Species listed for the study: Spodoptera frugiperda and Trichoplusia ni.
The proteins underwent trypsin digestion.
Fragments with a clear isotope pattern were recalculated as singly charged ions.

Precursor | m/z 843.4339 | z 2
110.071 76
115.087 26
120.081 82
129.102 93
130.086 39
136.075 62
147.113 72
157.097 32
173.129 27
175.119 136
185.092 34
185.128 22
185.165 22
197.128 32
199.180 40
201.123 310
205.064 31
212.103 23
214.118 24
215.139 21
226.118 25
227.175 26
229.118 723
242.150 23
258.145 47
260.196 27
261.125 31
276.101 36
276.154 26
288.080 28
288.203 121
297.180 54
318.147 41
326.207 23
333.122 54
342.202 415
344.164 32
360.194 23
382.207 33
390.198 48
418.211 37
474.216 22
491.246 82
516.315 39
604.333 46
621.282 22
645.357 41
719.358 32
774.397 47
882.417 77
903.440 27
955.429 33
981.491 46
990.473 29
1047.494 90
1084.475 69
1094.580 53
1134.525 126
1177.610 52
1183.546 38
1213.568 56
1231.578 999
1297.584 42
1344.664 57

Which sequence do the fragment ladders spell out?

Precursor m/z = 843.4339, charge = 2+, neutral mass = 1684.853 Da.

Starting from water plus a proton (19.018), the y series reads from the C-terminus:
y1 175.119: +156.101 = R
y2 288.203: +113.084 = L/I
y4 516.315: +228.112 = possibly D + L/I, or E + V, or M + P (order not shown)
y5 645.357: +129.042 = E
y6 774.397: +129.040 = E
y7 903.440: +129.043 = E
y8 990.473: +87.033 = S
y9 1047.494: +57.021 = G
y10 1134.525: +87.031 = S
y11 1231.578: +97.053 = P
y12 1344.664: +113.086 = L/I
Subtract the last y ion from the whole peptide (MH+): 341.20 = a gap (residues unknown)

Start at 1.007 (a proton) and follow the b series from the N-terminus:
b2 229.118: +228.111 = possibly D + L/I, or E + V, or M + P (order not shown)
b3 342.202: +113.084 = L/I

These singly charged ions give only part of the sequence: (228.111 Da)LLPSGSEEE(228.112 Da)LR. Read L as L or I.

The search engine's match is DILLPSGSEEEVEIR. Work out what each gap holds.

228.111 Da is DI, whose residues add up to 228.111.
228.112 Da is VE, whose residues add up to 228.111.
Peptide mass: 1684.852 Da (calculated).

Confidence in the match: confident
Ions assigned:
- PS-CO internal, 157.097
- y1, 175.119
- PS internal, 185.092
- IL-CO internal, 199.180
- a2, 201.123
- IL internal, 227.175
- b2, 229.118
- y2, 288.203
- b3, 342.202
- y4, 516.315
- y5, 645.357
- y6, 774.397
- y7, 903.440
- y8, 990.473
- y9, 1047.494
- y10, 1134.525
- y11-H2O, 1213.568
- y11, 1231.578
- y12, 1344.664